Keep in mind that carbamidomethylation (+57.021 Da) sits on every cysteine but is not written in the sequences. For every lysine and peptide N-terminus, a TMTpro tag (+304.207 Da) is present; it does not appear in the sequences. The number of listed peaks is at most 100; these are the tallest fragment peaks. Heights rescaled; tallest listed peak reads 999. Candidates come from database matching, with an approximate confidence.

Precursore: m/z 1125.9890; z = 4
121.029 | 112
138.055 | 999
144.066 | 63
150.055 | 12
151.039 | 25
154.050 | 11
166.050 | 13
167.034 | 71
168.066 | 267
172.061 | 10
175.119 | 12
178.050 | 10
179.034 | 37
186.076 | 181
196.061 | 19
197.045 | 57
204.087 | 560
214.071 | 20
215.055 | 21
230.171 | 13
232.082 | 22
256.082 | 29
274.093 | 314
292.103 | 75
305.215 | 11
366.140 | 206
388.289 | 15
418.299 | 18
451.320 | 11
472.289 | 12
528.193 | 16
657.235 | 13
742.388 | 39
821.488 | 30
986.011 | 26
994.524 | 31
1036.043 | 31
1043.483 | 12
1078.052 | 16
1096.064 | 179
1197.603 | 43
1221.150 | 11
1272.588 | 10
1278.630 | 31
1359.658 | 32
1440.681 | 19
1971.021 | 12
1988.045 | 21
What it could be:
- LANLTQGEDQYYLR with an N-glycan of about 2513 Da, composition not settled (0.90)
Observed mass: 4499.927 Da
Peak assignments:
ion	m/z
ox HexNAc fragment	138.055
ox HexNAc fragment	144.066
ox HexNAc-2H2O	168.066
y1	175.119
ox HexNAc-H2O	186.076
ox HexNAc	204.087
ox NeuAc-H2O	274.093
ox NeuAc	292.103
intact tag	305.215
ox HexHexNAc	366.140
b1	418.299
ox Hex2HexNAc	528.193
ox HexHexNAcNeuAc	657.235
y5	742.388
Y0(2+)	994.524
y8	1043.483
Y1(2+)	1096.064
Y2(2+)	1197.603
y10	1272.588
Y3(2+)	1278.630
Y4(2+)	1359.658
Y5(2+)	1440.681
Y0	1988.045

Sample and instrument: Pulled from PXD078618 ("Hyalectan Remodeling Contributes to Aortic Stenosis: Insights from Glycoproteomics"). Source organism: Homo sapiens. Guanidine HCl extracts of valve leaflets; reduction, alkylation, trypsin/LysC digestion, C18 cleanup, TMTpro 16plex labelling, HILIC-Z glycopeptide enrichment into 16 fractions; nanoLC C18 on Orbitrap Ascend with HCD-alt-EThcD. Sample details: material: aortic valve leaflet; extract: guanidine HCl extract, glycopeptide enriched (HILIC-Z); multiplexed groups: control valve, noncalcified and calcified regions of diseased valve, pooled reference. Peptides were produced with trypsin as the protease. Instrument = Orbitrap Ascend; fragmentation = HCD.